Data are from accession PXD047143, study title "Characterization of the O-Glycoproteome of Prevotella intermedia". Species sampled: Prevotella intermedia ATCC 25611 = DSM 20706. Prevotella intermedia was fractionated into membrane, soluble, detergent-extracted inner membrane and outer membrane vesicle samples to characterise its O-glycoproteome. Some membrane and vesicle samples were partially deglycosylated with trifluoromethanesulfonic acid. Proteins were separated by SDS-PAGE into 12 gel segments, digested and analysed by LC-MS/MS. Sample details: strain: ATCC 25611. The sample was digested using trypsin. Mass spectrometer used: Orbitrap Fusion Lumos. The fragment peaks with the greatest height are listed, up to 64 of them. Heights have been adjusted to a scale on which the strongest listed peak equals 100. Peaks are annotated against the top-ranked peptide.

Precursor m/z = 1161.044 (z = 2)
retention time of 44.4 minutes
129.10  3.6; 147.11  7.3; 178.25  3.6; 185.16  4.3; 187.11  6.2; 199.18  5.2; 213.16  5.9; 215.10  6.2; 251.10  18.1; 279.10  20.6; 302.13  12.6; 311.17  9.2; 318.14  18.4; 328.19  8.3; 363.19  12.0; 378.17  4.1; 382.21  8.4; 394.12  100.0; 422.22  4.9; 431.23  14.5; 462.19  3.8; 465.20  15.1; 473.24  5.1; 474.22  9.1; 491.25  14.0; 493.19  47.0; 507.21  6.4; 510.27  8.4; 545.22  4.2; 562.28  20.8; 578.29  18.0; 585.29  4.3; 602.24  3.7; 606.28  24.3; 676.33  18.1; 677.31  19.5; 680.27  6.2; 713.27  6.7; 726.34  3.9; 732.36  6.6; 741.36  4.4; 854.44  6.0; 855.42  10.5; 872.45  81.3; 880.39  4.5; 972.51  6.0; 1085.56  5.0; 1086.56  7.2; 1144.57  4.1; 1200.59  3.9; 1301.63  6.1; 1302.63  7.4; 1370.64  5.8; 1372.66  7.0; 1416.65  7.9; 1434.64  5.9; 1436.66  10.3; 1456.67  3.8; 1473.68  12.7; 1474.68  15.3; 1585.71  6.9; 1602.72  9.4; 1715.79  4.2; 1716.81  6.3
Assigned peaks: 147.11 = y1+; 363.19 = y3+; 491.25 = y4+; 562.28 = y5+; 676.33 = y6+; 872.45 = y8+; 1085.56 = y10+; 1200.59 = y11+; 1301.63 = y12+; 1416.65 = y13+; 1473.68 = y14+; 1602.72 = y15+; 279.10 = b2+; 394.12 = b3+; 493.19 = b4+; 606.28 = b5+; 129.10 = y1-H2O+; 473.24 = y4-H2O+; 474.22 = y4-NH3+; 854.44 = y8-H2O+; 855.42 = y8-NH3+; 1585.71 = y15-NH3+; 251.10 = a2+; 465.20 = a4+; 185.16 = internal VL-CO; 187.11 = internal DV-CO; 213.16 = internal VL; 215.10 = internal DV; 311.17 = internal NVP; 328.19 = internal DVL; 378.17 = internal YDV; 382.21 = internal PVNA; 510.27 = internal PVNAQ; 1302.63 = y12+ isotope; 1474.68 = y14+ isotope
Best hit: DYDVLIEGN(+0.98)TDNVPVNAQSEK
Certainty: highly likely, 95%
Modified residues: deamidation on N9; Formula: C98H153N25O40; Share of listed intensity explained: 72%; Precursor neutral mass: 2320.073 Da; Order not fixed by the main ion series: D1-Y2, N12-V13, P14-V15, S19-E20